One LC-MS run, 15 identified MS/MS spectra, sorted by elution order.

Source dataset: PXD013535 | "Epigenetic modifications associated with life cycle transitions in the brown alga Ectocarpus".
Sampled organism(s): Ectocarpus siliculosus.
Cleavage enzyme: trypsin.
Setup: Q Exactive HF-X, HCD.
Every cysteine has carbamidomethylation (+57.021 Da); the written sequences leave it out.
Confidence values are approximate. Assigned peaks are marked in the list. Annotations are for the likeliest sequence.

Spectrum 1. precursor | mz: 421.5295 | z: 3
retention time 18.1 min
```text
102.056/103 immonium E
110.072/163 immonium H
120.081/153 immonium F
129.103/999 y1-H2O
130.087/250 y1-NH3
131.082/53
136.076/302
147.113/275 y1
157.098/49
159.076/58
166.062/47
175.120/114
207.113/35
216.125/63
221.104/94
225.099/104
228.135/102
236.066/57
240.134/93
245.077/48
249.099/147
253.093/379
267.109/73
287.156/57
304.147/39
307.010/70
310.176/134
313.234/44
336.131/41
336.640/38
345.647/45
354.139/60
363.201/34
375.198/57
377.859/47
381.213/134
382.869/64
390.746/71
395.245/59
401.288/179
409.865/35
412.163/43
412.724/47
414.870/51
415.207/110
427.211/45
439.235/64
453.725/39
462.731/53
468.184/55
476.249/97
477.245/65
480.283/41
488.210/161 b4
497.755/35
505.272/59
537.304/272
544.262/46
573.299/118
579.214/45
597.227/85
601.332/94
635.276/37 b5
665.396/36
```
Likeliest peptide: TRDDFENHTK (confidence 90%)
Explained intensity: 32% | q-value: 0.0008 | Protein match: C-CAP/cofactor C-like domain-containing protein (Esi_0124_0040, D7FIY2) | Species: Ectocarpus siliculosus

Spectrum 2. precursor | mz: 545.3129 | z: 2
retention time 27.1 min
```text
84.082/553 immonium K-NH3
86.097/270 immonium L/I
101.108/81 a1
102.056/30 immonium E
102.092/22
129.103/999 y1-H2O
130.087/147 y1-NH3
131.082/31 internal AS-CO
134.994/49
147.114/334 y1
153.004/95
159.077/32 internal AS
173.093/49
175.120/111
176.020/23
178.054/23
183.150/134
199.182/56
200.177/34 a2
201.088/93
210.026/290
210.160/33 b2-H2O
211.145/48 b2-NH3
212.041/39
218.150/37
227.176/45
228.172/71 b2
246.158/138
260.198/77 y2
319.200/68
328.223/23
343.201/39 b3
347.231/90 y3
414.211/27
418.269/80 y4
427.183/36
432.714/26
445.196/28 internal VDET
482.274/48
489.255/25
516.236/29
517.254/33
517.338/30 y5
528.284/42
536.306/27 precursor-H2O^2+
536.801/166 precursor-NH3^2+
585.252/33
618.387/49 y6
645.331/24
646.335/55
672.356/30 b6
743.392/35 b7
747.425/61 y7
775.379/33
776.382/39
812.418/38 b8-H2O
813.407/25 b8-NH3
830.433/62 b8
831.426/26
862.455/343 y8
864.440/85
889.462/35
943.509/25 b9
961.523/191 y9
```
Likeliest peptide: KVDETVASIK (confidence 99%)
Explained intensity: 68% | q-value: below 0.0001 | Protein match: Uncharacterized protein (Esi_0283_0013, D8LK88) | Species: Ectocarpus siliculosus

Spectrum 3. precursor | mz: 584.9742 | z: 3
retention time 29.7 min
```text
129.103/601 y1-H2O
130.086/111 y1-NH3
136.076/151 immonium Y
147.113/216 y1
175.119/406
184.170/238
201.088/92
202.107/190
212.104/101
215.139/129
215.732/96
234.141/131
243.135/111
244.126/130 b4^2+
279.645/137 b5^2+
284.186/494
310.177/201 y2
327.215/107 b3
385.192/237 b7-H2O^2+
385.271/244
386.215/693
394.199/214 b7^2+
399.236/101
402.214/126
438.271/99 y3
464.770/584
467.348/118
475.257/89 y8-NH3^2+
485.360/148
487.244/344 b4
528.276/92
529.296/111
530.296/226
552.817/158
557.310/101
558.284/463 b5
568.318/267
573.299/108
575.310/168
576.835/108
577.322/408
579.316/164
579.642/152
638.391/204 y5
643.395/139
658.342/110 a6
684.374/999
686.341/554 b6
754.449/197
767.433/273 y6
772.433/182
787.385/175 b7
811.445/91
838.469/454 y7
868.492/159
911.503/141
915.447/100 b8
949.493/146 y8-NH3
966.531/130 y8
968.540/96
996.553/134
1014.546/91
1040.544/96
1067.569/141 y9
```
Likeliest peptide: RGLCAQTQAESLKYK (confidence 99%)
Explained intensity: 39% | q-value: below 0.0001 | Protein match: 40S ribosomal protein S3 (Esi_0073_0071, D7G6B0) | Species: Ectocarpus siliculosus
Probably mixed in: LERELLNQR, charge 2, m/z 585.83; its peaks: 175.119 = y1 | 243.135 = b2 | 399.236 = b3 | 528.276 = b4 | 754.449 = b6 | 772.433 = y6 | 868.492 = b7 | 996.553 = b8

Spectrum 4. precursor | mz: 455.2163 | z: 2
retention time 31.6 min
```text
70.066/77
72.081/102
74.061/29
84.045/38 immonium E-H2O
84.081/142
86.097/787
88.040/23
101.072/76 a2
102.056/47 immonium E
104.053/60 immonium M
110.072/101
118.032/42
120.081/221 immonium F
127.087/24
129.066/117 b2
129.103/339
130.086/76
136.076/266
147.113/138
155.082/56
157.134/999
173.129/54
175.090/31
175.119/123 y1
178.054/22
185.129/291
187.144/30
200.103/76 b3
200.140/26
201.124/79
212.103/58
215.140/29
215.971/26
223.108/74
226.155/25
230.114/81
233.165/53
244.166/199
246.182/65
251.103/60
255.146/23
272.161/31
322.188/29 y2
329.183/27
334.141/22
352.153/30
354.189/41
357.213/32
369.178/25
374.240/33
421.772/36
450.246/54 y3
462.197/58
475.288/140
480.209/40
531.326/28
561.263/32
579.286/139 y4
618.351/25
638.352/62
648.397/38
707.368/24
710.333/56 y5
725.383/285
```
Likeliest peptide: AGAMEQFR (confidence 90%)
Explained intensity: 16% | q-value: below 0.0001 | Protein match: White-brown-complex ABC transporter family (Partial) (Esi_0030_0093, D8LKI7) | Species: Ectocarpus siliculosus

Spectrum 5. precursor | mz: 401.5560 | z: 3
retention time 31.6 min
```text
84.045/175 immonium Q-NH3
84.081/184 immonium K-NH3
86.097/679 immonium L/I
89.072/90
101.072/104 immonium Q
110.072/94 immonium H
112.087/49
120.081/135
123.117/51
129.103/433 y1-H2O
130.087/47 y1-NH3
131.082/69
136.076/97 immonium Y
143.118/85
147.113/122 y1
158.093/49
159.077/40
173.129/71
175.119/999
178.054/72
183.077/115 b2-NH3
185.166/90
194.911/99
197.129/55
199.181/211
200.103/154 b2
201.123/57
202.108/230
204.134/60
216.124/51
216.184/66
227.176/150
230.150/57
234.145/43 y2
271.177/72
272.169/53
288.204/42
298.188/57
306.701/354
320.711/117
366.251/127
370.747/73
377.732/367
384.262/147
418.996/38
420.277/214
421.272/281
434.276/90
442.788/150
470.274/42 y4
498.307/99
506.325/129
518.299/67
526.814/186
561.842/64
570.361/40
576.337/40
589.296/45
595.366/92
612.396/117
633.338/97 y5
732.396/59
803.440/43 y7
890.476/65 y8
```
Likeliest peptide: AQISAVYHVSK (confidence 99%)
Explained intensity: 30% | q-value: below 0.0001 | Protein match: CBS domain-containing protein (Esi_0060_0117, D8LQV3) | Species: Ectocarpus siliculosus

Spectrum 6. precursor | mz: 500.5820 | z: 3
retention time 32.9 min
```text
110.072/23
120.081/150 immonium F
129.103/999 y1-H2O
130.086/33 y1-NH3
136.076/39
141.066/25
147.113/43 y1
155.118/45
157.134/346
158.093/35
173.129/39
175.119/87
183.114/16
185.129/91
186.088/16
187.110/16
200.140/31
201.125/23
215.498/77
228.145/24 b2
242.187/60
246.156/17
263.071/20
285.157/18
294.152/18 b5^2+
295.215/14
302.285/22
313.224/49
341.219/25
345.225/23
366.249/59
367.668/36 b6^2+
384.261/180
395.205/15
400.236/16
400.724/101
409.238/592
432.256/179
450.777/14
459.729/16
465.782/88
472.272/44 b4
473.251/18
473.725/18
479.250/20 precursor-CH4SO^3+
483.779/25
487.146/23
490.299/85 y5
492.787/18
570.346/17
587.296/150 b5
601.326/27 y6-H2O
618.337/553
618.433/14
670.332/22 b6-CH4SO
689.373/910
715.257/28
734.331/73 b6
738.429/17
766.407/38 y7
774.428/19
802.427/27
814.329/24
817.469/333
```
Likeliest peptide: RAPFDM[+15.9949]FEGGTKK (confidence 90%)
Explained intensity: 28% | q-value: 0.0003 | Protein match: Heat shock protein 90 (HSP2, D7FJU9) | Species: Ectocarpus siliculosus
Probably mixed in: ALKAWSVAR, charge 2, m/z 501.30; its peaks: 175.119 = y1 | 185.129 = b2 | 246.156 = y2 | 313.224 = b3 | 345.225 = y3 | 384.261 = b4 | 432.256 = y4 | 570.346 = b5 | 618.337 = y5 | 689.373 = y6 | 817.469 = y7

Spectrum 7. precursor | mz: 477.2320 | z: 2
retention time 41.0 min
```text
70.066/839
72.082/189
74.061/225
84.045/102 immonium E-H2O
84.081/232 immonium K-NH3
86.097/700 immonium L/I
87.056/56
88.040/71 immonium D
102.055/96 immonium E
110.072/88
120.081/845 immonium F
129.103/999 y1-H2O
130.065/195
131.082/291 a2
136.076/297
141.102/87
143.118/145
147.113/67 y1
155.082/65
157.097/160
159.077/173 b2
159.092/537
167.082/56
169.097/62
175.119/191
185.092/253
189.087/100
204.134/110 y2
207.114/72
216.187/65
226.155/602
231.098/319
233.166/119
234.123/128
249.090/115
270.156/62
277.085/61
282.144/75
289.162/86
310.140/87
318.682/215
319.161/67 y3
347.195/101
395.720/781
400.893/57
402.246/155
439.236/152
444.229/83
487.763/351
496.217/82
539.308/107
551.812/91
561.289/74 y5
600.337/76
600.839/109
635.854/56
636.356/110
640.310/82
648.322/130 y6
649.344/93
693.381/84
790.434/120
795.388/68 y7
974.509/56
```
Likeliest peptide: SAFSLEDGK (confidence 99%)
Explained intensity: 33% | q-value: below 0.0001 | Protein match: Ferredoxin component (Esi_0059_0038, D8LQ48) | Species: Ectocarpus siliculosus
Probably mixed in: M[+15.9949]EGIWAPKPSPGPHLNR, charge 4, m/z 476.50; its peaks: 175.119 = y1 | 277.085 = b2 | 289.162 = y2 | 402.246 = y3 | 539.308 = y4 | 636.356 = y5 | 693.381 = y6 | 790.434 = y7

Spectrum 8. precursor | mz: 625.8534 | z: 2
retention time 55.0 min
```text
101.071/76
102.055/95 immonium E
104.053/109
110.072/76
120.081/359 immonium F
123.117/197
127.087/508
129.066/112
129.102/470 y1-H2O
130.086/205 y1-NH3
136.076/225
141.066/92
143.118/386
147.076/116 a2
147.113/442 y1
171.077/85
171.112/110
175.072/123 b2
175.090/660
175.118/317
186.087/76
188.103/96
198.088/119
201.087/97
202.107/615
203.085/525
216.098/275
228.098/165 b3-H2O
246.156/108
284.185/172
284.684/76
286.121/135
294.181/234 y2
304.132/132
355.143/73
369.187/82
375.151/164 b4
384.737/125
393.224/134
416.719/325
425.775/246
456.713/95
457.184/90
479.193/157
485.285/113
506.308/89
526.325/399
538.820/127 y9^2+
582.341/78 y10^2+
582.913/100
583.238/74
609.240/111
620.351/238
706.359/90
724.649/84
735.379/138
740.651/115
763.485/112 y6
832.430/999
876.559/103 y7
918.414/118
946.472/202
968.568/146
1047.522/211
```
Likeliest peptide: SSAEIKDILFK (confidence 99%)
Explained intensity: 22% | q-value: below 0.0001 | Protein match: cytochrome-c oxidase (cox2, E6ZES9) | Species: Ectocarpus siliculosus
Probably mixed in: AMTNPDNLFAR, charge 2, m/z 625.30; its peaks: 175.118 = y1 | 203.085 = b2 | 246.156 = y2 | 304.132 = b3 | 393.224 = y3 | 506.308 = y4 | 620.351 = y5 | 735.379 = y6 | 832.430 = y7 | 946.472 = y8 | 1047.522 = y9

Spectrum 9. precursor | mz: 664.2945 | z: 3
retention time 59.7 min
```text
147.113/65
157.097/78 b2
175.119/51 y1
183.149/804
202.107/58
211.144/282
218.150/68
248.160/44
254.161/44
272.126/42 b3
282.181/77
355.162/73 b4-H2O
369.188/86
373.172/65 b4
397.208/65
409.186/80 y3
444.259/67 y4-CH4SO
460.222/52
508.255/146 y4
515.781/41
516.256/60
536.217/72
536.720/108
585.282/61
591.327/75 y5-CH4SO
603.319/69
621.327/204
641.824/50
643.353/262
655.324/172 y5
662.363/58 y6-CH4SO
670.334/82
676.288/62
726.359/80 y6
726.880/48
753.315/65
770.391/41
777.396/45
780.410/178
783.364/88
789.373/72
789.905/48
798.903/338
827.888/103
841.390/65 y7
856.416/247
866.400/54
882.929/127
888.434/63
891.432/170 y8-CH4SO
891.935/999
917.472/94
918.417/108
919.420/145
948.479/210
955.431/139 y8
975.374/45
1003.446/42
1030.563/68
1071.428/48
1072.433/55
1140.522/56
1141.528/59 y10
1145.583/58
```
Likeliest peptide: GVDTVACM[+15.9949]SVNDAFVM[+15.9949]SR (confidence 90%)
Explained intensity: 19% | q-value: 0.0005 | Protein match: Peroxyredoxin (PRX5, D8LG20) | Species: Ectocarpus siliculosus

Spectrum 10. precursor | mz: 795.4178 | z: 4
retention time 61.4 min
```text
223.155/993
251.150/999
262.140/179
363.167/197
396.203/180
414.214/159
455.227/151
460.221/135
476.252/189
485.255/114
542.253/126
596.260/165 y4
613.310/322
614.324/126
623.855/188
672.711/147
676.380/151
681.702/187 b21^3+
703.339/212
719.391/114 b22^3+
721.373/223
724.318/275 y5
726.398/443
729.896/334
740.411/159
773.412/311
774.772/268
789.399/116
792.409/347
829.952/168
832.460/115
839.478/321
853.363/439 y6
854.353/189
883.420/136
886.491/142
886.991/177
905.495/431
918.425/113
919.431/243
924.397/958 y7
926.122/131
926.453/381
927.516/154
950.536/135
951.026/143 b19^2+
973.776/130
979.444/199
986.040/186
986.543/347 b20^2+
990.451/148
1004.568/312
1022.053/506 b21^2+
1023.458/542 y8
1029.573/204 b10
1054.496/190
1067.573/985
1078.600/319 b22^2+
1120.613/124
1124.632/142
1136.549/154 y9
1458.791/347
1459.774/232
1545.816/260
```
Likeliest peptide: GIYGNRIAALKGAVDKGDTAAIVAEQNCFR (confidence 90%)
Explained intensity: 25% | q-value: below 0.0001 | Protein match: Imm downregulated 23 (Esi_0085_0010, D7G7Q2) | Species: Ectocarpus siliculosus
Probably mixed in: HIYAQIISPDGGKVLASASTLDK, charge 3, m/z 795.43; its peaks: 251.150 = b2 | 262.140 = y2 | 414.214 = b3 | 613.310 = b5 | 721.373 = y7 | 792.409 = y8 | 839.478 = b7 | 905.495 = y9 | 1545.816 = y16

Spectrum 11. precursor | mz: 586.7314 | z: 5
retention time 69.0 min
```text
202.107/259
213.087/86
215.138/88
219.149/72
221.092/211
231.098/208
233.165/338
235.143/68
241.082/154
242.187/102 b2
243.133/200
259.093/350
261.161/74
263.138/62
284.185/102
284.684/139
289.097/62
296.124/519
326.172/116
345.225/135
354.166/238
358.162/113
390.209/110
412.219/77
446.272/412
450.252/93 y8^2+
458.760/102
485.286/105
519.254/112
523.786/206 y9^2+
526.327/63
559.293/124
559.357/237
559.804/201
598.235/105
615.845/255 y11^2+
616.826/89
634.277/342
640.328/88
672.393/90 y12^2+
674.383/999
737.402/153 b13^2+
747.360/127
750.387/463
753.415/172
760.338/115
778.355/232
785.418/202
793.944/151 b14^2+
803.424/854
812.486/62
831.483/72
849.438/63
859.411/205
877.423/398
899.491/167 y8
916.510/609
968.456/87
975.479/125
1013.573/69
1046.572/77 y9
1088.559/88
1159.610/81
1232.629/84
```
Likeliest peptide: LKPTATIDYKQVDILLAFSTEHGKIK (confidence 90%)
Explained intensity: 11% | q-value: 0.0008 | Protein match: Small ribosomal subunit protein bS18c (rps18, D1J7B6) | Species: Ectocarpus siliculosus
Probably mixed in: FLPDKAIDLIDEGSAR, charge 3, m/z 587.31; its peaks: 261.161 = b2 | 390.209 = y4 | 519.254 = y5 | 634.277 = y6 | 747.360 = y7 | 975.479 = y9 | 1013.573 = b9 | 1088.559 = y10

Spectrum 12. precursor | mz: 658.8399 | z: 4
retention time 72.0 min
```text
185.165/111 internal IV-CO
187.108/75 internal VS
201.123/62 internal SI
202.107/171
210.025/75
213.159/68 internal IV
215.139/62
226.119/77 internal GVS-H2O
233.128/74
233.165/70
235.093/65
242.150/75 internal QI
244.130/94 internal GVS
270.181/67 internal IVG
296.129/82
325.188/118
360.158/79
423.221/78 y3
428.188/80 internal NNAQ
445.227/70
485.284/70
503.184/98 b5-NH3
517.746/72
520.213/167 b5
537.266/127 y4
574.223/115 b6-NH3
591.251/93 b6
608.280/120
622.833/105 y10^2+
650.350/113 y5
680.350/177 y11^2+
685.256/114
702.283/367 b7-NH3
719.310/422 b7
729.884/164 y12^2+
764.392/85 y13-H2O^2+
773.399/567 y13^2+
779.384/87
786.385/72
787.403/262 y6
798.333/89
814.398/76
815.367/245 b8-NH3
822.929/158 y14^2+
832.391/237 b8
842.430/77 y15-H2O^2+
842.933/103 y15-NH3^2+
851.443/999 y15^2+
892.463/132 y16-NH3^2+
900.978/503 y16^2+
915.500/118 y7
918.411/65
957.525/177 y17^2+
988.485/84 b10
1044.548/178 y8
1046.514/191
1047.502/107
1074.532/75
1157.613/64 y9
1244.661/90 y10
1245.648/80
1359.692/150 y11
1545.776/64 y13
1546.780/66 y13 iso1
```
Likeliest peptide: YGANNAQIVGVSVDSIEKHLNFEK (confidence 99%)
Explained intensity: 77% | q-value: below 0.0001 | Protein match: thioredoxin-dependent peroxiredoxin (Esi_0015_0018, D8LFG4) | Species: Ectocarpus siliculosus

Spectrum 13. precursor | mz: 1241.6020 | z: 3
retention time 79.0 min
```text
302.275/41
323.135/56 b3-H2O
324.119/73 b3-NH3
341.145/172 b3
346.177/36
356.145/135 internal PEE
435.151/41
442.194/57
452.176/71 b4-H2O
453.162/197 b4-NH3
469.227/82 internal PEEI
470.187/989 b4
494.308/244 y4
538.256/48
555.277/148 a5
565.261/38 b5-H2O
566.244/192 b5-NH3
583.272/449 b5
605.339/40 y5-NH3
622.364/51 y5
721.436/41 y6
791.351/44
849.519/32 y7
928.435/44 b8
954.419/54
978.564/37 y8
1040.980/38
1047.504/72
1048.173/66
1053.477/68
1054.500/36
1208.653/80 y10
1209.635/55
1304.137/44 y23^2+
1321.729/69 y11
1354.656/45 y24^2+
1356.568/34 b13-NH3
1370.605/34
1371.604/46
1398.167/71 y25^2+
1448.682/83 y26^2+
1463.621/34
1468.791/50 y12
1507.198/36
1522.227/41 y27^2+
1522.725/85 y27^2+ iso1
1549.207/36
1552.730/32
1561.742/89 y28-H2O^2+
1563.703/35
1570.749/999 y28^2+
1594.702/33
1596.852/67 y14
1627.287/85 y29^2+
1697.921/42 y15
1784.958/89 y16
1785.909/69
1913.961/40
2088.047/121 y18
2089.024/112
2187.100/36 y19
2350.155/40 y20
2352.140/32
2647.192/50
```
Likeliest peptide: NPEEIPFTSTGAEYVCE[+14.0157]STGAFLTEEKVQPHLK (confidence 95%)
Explained intensity: 81% | Protein match: Glyceraldehyde-3-phosphate dehydrogenase (GAP, D7FSU9) | Species: Ectocarpus siliculosus

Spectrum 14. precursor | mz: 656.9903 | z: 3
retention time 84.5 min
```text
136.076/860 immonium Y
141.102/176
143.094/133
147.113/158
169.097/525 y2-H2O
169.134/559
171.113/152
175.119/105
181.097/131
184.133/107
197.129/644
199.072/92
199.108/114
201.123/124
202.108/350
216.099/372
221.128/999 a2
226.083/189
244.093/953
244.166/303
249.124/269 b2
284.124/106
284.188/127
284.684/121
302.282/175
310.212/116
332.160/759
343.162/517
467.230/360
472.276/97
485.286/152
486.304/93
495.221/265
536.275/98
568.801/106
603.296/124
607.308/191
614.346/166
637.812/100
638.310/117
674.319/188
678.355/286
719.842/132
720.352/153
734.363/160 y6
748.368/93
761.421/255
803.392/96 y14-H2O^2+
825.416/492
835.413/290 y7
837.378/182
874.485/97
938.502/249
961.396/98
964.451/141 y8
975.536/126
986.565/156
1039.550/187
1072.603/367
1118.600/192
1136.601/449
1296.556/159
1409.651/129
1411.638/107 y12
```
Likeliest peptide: TFPVIGFDQETMRYPAP (confidence 90%)
Explained intensity: 22% | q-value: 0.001 | Protein match: Serine hydroxymethyltransferase (SHMT2, D8LUA3) | Species: Ectocarpus siliculosus

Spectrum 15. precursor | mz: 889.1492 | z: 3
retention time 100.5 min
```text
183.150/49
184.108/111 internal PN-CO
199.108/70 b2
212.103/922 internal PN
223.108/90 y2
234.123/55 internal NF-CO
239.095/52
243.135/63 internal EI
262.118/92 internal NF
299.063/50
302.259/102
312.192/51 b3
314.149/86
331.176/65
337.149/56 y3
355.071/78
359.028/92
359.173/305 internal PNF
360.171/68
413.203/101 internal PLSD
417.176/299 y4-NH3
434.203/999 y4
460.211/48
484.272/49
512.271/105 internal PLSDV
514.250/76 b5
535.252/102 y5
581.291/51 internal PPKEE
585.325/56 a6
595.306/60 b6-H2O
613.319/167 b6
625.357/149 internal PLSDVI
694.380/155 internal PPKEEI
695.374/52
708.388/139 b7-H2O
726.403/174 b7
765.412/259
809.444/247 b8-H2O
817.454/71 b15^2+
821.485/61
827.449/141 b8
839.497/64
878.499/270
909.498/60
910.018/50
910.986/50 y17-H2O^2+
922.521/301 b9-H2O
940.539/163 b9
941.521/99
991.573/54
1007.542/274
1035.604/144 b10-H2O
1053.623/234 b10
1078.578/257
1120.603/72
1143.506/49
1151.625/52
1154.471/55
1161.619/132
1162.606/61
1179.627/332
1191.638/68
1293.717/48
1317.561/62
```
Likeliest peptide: TPLSDVITILPPKEEIALEATPNFG (confidence 99%)
Explained intensity: 65% | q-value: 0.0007 | Protein match: 40S ribosomal protein S3 (Esi_0073_0071, D7G6B0) | Species: Ectocarpus siliculosus